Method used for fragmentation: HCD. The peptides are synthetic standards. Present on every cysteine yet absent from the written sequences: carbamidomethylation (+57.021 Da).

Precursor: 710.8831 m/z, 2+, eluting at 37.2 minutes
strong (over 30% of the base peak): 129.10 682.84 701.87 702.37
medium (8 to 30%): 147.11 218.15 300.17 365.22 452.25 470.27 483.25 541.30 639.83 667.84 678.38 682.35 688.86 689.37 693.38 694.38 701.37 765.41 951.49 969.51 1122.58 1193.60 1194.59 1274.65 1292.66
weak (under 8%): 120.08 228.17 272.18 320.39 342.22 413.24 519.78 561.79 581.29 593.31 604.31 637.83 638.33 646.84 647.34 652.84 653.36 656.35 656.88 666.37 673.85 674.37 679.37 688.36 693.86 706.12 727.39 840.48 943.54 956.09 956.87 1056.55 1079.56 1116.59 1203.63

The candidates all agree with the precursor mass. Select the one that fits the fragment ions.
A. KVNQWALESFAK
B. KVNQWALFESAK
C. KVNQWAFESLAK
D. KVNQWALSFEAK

A, that is, KVNQWALESFAK. The counts of b and y ions that match are 23 for A, 20 for B, 17 for C and 19 for D.

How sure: secure
Annotation: y(1)+ = 147.11, y(2)+ = 218.15, y(3)+ = 365.22, y(4)+ = 452.25, y(5)+ = 581.29, y(6)+ = 694.38, y(7)+ = 765.41, y(8)+ = 951.49, y(9)+ = 1079.56, y(10)+ = 1193.60, y(11)+ = 1292.66, y(11)++ = 646.84, b(2)+ = 228.17, b(3)+ = 342.22, b(4)+ = 470.27, b(5)+ = 656.35, b(6)+ = 727.39, b(7)+ = 840.48, b(8)+ = 969.51, b(9)+ = 1056.55, b(10)+ = 1203.63, b(11)+ = 1274.65, b(11)++ = 637.83, y(1)-H2O+ = 129.10, b(5)-H2O+ = 638.33, b(9)-H2O++ = 519.78, b(10)-H2O++ = 593.31, p-H2O++ = 701.87, p-NH3++ = 702.37, Imm-F = 120.08, y(11)++ isotope = 647.34